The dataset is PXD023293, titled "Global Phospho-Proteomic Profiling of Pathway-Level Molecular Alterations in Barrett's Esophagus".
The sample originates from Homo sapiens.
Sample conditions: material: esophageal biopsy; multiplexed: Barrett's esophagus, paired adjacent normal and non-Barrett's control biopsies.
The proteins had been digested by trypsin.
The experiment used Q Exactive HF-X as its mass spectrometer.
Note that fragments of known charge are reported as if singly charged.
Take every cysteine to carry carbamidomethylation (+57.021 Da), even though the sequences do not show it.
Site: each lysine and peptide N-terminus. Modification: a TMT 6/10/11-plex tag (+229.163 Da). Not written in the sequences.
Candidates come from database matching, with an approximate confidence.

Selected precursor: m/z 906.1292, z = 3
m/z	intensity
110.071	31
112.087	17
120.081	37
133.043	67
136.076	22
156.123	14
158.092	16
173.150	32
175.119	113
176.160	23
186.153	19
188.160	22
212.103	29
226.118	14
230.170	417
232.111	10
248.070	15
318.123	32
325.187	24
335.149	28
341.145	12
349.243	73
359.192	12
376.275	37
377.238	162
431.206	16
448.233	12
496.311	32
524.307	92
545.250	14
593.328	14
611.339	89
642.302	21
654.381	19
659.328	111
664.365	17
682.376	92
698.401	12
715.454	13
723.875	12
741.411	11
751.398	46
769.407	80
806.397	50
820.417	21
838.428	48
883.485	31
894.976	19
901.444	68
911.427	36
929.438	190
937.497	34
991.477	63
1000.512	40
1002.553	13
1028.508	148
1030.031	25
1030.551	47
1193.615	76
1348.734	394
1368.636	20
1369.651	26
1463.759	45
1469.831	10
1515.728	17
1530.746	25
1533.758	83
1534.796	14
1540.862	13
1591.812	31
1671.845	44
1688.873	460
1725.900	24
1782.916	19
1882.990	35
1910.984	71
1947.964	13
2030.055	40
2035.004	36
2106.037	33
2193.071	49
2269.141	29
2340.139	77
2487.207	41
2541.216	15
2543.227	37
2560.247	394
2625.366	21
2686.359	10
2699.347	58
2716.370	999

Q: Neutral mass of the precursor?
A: Neutral mass: 2715.366 Da; formula: (m/z − 1.00728) × 3.

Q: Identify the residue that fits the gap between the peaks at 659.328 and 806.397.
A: Observed difference: 147.069. Matching residue: phenylalanine (F). Residue mass: 147.068.

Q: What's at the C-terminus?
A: Arginine (R)

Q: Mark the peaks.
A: 175.12 y1+ +R, 335.15 y2+ +C, 448.23 y3+ +L, 659.33 y5+ +PN, 806.40 y6+ +F, 991.48 y8+ +GQ, 1348.73 y9+ +K, 1463.76 y10+ +D, 1534.80 y11+ +A, 1591.81 y12+ +G, 1688.87 y13+ +P, 1947.96 y15+ +CV, 2035.00 y16+ +S, 2106.04 y17+ +A, 2193.07 y18+ +S, 2340.14 y19+ +F, 377.24 b1+ +F, 524.31 b2+ +F, 611.34 b3+ +S, 682.38 b4+ +A, 769.41 b5+ +S, 929.44 b6+ +C, 1028.51 b7+ +V, 1368.64 b11+, 1725.90 b12+ +K, 1782.92 b13+ +G, 1910.98 b14+ +Q, 2269.14 b17+ +FPN, 158.09 y1-NH3+, 318.12 y2-NH3+, 431.21 y3-NH3+, 545.25 y4-NH3+, 642.30 y5-NH3+, 723.88 y10-NH3++, 1671.85 y13-NH3+, 593.33 b3-H2O+, 664.37 b4-H2O+, 751.40 b5-H2O+, 911.43 b6-H2O+, 349.24 a1+, 496.31 a2+, 654.38 a4+, 741.41 a5+, 901.44 a6+, 1000.51 a7+, 1882.99 a14+, 2716.37 prec+, 212.10 int. PN, 226.12 int. PGA, 248.07 int. SC, 325.19 int. PNL, 341.15 int. PGAD, 698.40 int. PGADK, 112.09 R-NH3 immonium, 120.08 F immonium, 133.04 C(cam) immonium, 230.17 whole tag, 1369.65 b11+ iso1

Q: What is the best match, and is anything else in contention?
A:
- FFSASCVPGADKGQFPNLCR - near certain, 99%

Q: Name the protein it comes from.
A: Lactotransferrin (LTF, P02788), residues 171 to 190.

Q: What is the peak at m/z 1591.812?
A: The peak at m/z 1591.812 is the ion y12+, which here means the last 12 residues (GADKGQFPNLCR), charge 1+.